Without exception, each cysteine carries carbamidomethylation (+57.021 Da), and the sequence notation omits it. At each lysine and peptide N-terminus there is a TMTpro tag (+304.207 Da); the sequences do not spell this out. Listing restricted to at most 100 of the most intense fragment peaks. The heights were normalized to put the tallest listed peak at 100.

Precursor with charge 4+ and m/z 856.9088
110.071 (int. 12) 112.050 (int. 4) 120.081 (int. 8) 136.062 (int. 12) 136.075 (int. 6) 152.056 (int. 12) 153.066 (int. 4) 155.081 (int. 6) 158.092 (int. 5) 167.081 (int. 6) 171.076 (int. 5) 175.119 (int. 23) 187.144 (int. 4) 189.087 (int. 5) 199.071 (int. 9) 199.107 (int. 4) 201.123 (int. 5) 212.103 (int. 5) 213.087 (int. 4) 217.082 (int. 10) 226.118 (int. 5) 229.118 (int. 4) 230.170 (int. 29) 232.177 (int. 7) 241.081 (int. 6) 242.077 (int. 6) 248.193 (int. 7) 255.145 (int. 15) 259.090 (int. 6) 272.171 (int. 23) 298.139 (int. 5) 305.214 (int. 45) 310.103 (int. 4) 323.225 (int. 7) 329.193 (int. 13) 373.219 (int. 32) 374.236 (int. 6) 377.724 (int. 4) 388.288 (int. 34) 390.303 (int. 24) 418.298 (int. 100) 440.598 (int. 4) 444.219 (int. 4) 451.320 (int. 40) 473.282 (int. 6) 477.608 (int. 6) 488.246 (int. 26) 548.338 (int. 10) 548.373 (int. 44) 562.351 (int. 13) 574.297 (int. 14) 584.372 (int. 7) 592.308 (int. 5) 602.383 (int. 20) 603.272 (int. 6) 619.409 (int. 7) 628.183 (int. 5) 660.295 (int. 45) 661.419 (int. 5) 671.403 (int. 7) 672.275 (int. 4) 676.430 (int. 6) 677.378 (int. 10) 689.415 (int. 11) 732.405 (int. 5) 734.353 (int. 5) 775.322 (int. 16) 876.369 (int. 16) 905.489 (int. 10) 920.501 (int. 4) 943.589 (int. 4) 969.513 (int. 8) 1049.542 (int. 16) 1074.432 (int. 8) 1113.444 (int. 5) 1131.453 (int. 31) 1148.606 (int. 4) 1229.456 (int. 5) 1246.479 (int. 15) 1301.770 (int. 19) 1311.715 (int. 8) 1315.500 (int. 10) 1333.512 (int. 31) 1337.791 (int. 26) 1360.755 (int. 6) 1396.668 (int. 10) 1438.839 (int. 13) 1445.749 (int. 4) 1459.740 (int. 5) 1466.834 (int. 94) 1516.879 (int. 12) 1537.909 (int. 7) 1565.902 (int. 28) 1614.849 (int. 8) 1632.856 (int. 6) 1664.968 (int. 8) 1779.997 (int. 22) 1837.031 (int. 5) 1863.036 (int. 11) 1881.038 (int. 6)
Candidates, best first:
* LPSSTDKEVVDTLSN[Deamidated]GS[Phospho]ETDGDDTPR, probable
Modified residues: deamidation on N15 and phosphorylation on S17; Elemental formula: C126[13C]14H229N32[15N]4O60P; Intensity explained: 61%; Backbone bonds with an ion: 18 of 25
Fragment ions:
158.092  y(1)-17
171.076  int. ST-18
175.119  y(1)
189.087  int. ST
199.071  int. TD-18
199.107  int. TP
201.123  int. LS
217.082  int. TD
229.118  int. EV
255.145  y(2)-17
272.171  y(2)
305.214  cleaved tag
373.219  y(3)
390.303  a(1)
418.298  b(1)
488.246  y(4)
548.338  int. DK
562.351  int. KE
584.372  b(3)-18
602.383  b(3)
603.272  y(5)
660.295  y(6)
661.419  a(4)
671.403  b(4)-18
677.378  int. DKE
689.415  b(4)
775.322  y(7)
876.369  y(8)
905.489  b(6)
920.501  int. PSSTDK
1074.432  y(10)-98
1131.453  y(11)-98
1246.479  y(12)-98
1333.512  y(13)-98
1337.791  b(7)
1438.839  a(8)
1466.834  b(8)
1537.909  a(9)
1565.902  b(9)
1664.968  b(10)
1779.997  b(11)
1863.036  b(12)-18
1881.038  b(12)

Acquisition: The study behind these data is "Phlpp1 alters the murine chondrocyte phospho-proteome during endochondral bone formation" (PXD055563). The sample originates from Mus musculus. Experimental condition: material: chondrocytes; extract: phosphopeptide enriched (Fe-NTA); fraction: 06. Protein digestion was performed with trypsin. The data come from Orbitrap Fusion Lumos.